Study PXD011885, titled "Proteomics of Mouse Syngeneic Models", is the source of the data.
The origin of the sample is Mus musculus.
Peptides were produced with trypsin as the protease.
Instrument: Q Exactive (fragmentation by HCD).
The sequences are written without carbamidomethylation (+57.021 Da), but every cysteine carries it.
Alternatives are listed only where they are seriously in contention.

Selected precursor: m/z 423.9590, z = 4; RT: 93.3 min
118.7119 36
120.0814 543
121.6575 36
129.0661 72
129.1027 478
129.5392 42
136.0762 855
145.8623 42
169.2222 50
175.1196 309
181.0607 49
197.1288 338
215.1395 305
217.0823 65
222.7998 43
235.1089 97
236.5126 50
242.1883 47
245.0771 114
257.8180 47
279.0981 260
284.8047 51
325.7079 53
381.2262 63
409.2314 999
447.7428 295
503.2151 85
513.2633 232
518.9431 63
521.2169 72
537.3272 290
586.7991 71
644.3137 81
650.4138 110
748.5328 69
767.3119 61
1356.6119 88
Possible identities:
1) EIYDFMDELKPHR (0.99)
Formula: C76H113N19O23S
Monoisotopic mass: 1691.7977 Da
Precursor mass error: +5.4 ppm
Explained intensity: 73%
Cleavages seen: 8 of 12
Protein match: Phosphatidylserine synthase 2 (Ptdss2, Q9Z1X2)
Protein positions: 342-354
Taxon: Mus musculus
Neutral mass: 1691.807 Da
Peak labels:
120.0814,imm. F
136.0762,imm. Y
175.1196,y1
215.1395,a2
217.0823,int. DE-CO
242.1883,int. LK
245.0771,int. DE
279.0981,int. YD
325.7079,y5++
381.2262,y6-H2O++
409.2314,y3
447.7428,y7++
503.2151,b4-H2O
513.2633,y8++
537.3272,y4
586.7991,y9++
644.3137,y10++
650.4138,y5